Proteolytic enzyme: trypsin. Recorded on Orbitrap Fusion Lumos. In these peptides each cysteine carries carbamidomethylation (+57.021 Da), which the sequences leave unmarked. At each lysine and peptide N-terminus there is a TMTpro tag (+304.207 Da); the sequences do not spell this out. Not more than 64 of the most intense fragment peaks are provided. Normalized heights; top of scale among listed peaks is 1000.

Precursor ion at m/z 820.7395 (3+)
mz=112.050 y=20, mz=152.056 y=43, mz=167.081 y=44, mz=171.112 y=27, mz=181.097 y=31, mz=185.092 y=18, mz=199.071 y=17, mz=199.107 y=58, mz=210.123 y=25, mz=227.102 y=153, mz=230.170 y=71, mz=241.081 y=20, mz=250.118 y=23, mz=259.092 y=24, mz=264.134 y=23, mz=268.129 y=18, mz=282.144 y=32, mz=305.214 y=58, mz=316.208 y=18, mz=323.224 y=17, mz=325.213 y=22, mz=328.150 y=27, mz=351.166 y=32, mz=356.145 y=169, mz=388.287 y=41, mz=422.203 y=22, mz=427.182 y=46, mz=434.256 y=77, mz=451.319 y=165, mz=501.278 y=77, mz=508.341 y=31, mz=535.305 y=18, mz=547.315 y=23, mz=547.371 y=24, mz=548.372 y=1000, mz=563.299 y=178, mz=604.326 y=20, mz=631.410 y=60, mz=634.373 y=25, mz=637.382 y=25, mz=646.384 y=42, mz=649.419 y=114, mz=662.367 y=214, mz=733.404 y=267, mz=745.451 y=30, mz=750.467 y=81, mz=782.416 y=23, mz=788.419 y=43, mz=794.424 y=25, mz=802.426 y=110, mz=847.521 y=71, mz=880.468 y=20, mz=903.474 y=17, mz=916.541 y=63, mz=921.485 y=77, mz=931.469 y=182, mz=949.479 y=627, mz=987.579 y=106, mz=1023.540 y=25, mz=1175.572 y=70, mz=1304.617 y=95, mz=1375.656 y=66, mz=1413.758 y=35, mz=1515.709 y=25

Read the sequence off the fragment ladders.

Precursor m/z = 820.7395, charge = 3+, neutral mass = 2459.197 Da.

y series, C-terminal residue first, counted from water plus a proton (19.018):
y1 451.319: +432.301 = K(+304.21)
y2 548.372: +97.053 = P
y3 649.419: +101.047 = T
y4 750.467: +101.048 = T
y5 847.521: +97.054 = P
From the end of the y ladder to the whole peptide (MH+): 1612.68 = a stretch that the mass alone does not identify

Reading from the N-terminal end, the b series starts at a proton (1.007):
b1 434.256: +433.249 = E with the terminal +304.21
b2 563.299: +129.043 = E
b3 662.367: +99.068 = V
b4 733.404: +71.037 = A
b6 949.479: +216.075 = maybe D + T, or E + S; order not shown
b8 1175.572: +226.093 = maybe E + P; order not shown
b9 1304.617: +129.045 = E
b10 1375.656: +71.039 = A

Across the two ladders, b 1375.656 to the complement of y 847.521: 238.03 = a stretch that the mass alone does not identify

Putting the steps together: EEVA<216.075><226.093>EA<238.03>PTTPK. This is not a full sequence.

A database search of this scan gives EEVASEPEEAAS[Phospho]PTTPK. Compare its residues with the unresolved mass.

SE weighs 216.075, for the gap of 216.075.
PE weighs 226.095, for the gap of 226.093.
AS[Phospho] weighs 238.035, for the gap of 238.03.
Calculated mass 2459.197 Da; observed 2459.197 Da.

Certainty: near certain
Fragment ions: 171.112 VA internal; 181.097 PT-H2O internal; 199.107 PT internal; 227.102 EP internal; 241.081 EE-H2O internal; 259.092 EE internal; 305.214 whole tag; 316.208 y3-H2O^2; 325.213 y3^2; 356.145 EPE internal; 427.182 PEEA internal; 434.256 b1; 451.319 y1; 535.305 a2; 548.372 y2; 563.299 b2; 631.410 y3-H2O; 634.373 a3; 649.419 y3; 662.367 b3; 733.404 b4; 750.467 y4; 802.426 b5-H2O; 847.521 y5; 916.541 y6-H3PO4; 921.485 a6; 931.469 b6-H2O; 949.479 b6; 987.579 y7-H3PO4; 1175.572 b8; 1304.617 b9; 1375.656 b10; 1413.758 y11-H3PO4; 1515.709 b12-H3PO4